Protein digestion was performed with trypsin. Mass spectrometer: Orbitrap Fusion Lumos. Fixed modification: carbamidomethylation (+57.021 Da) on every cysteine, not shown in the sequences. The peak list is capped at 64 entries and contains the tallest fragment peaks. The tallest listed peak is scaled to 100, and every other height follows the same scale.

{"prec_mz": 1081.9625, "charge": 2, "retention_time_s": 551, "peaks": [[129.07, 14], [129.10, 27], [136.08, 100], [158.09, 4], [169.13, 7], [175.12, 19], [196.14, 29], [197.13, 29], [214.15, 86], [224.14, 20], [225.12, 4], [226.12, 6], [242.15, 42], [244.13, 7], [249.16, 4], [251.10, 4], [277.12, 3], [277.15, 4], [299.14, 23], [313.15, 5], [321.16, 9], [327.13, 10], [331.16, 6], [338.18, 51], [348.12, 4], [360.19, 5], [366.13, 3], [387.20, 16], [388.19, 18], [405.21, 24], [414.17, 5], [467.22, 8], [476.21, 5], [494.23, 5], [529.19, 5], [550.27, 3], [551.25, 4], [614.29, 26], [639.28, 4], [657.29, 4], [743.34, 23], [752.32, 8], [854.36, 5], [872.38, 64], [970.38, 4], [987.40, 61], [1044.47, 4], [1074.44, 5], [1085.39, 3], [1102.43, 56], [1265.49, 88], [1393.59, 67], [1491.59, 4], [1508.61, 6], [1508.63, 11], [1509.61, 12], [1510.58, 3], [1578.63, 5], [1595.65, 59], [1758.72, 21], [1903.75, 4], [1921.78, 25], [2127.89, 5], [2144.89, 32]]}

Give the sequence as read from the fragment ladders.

The precursor at m/z 1081.9625 with charge 2+ has a neutral mass of 2161.910 Da.

Beginning at water plus a proton (19.018), read the y ions from the C-terminus:
y1 175.12: +156.10 = R
y2 338.18: +163.06 = Y
y3 467.22: +129.04 = E
y4 614.29: +147.07 = F
y5 743.34: +129.05 = E
y6 872.38: +129.04 = E
y7 987.40: +115.02 = D
y8 1102.43: +115.03 = D
y9 1265.49: +163.06 = Y
y10 1393.59: +128.10 = K
y11 1508.61: +115.02 = D
y12 1595.65: +87.04 = S
y13 1758.72: +163.07 = Y
y14 1921.78: +163.06 = Y
Gap between the last y ion and the whole peptide (MH+): 241.14 = a mass that would fit L/I + Q

b ladder from the N-terminus, baseline proton = 1.007:
b2 242.15: +241.14 = a mass that would fit L/I + Q
b3 405.21: +163.06 = Y

Partial sequence: <241.14>YYSDKYDDEEFEYR.

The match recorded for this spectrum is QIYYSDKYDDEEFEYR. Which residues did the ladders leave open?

241.14 = QI (calculated 241.143)
Calculated mass 2161.912 Da; observed 2161.910 Da.

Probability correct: 0.99
Ion assignments: 175.12 is y1 | 338.18 is y2 | 467.22 is y3 | 614.29 is y4 | 743.34 is y5 | 872.38 is y6 | 987.40 is y7 | 1102.43 is y8 | 1265.49 is y9 | 1393.59 is y10 | 1508.61 is y11 | 1595.65 is y12 | 1758.72 is y13 | 1921.78 is y14 | 242.15 is b2 | 405.21 is b3 | 158.09 is y1-NH3 | 321.16 is y2-NH3 | 854.36 is y6-H2O | 970.38 is y7-NH3 | 1085.39 is y8-NH3 | 1491.59 is y11-NH3 | 1578.63 is y12-NH3 | 1903.75 is y14-H2O | 224.14 is b2-H2O | 225.12 is b2-NH3 | 387.20 is b3-H2O | 388.19 is b3-NH3 | 550.27 is b4-H2O | 551.25 is b4-NH3 | 752.32 is b6-H2O | 1044.47 is b8-NH3 | 214.15 is a2 | 244.13 is internal DK | 249.16 is internal IY-CO | 251.10 is internal YS | 277.12 is internal EF | 277.15 is internal IY | 299.14 is internal YY-CO | 313.15 is internal SDK-H2O | 327.13 is internal YY | 331.16 is internal SDK | 348.12 is internal YSD-H2O | 366.13 is internal YSD | 414.17 is internal YYS | 494.23 is internal YSDK | 529.19 is internal YYSD | 136.08 is imm(Y)